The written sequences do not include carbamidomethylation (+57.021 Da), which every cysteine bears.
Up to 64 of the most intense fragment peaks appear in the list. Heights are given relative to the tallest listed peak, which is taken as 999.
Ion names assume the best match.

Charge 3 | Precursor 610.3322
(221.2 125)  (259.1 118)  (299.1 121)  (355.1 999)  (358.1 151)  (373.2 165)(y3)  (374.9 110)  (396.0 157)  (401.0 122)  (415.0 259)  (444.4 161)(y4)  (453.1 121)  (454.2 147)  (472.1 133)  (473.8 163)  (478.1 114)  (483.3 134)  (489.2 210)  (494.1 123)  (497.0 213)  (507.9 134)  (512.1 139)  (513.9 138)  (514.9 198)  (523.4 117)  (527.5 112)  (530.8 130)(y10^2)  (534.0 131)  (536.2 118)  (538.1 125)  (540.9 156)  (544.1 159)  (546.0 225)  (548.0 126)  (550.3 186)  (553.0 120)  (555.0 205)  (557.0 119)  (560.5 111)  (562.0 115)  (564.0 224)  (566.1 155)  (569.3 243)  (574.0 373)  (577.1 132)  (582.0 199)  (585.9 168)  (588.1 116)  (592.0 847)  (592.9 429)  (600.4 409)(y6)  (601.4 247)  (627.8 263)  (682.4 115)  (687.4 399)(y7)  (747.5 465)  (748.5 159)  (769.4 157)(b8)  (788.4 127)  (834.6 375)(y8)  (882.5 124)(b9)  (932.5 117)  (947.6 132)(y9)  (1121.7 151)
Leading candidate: EAIPADTALLFSGVATPR [90%]
Share of listed intensity explained: 16%
Backbone bonds with an ion: 7 of 17
Observed mass: 1827.975 Da

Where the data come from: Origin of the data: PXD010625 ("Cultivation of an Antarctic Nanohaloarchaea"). Recorded for this sample: run type: fraction series; organism: Candidatus Nanohaloarchaeum antarcticus with Halorubrum lacusprofundi (enrichment co-culture); material: cells (whole cell protein extract); extract: SDS-PAGE gel slice, in-gel trypsin digest; fraction: gel slice 95-175 kDa. Digestion protease: trypsin. The data come from Orbitrap Fusion Lumos. Low-resolution MS/MS; allow 0.5 m/z on fragment masses.